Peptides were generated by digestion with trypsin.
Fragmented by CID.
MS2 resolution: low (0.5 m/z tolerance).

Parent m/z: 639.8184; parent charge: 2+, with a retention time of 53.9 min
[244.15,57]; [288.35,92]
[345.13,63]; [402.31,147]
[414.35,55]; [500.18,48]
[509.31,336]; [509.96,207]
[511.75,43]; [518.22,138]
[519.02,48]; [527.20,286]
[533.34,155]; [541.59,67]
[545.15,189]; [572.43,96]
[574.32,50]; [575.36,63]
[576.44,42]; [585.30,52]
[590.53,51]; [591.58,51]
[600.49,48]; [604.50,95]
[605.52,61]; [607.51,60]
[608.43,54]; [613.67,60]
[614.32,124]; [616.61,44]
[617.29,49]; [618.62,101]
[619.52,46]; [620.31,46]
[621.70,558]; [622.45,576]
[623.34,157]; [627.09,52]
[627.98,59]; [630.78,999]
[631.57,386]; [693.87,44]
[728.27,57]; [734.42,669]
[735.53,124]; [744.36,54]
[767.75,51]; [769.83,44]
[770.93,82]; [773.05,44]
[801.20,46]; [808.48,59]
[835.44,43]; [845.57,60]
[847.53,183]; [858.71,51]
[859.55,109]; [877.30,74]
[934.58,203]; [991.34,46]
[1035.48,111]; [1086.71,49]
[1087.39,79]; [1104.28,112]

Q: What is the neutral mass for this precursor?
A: (m/z − 1.00728) × 2 = 1277.622 Da.

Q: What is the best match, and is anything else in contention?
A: GWTSLSNMNIR
Est. probability: 0.99

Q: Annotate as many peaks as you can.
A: b2 = 244.15, y2 = 288.35, b3 = 345.13, y3 = 402.31, b4-H2O = 414.35, y9-H2O²⁺ = 509.31, y9²⁺ = 518.22, y4 = 533.34, b6-H2O = 614.32, prec-H2O²⁺ = 630.78, y6 = 734.42, y6 M+1 = 735.53, y7 = 847.53, b8-H2O = 859.55, b8 = 877.30, y8 = 934.58, b9 = 991.34, y9 = 1035.48

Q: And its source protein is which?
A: Aminopeptidase N (A0A8W8MFB7), residues 282 to 292; it is shared, with other genes numbering 1.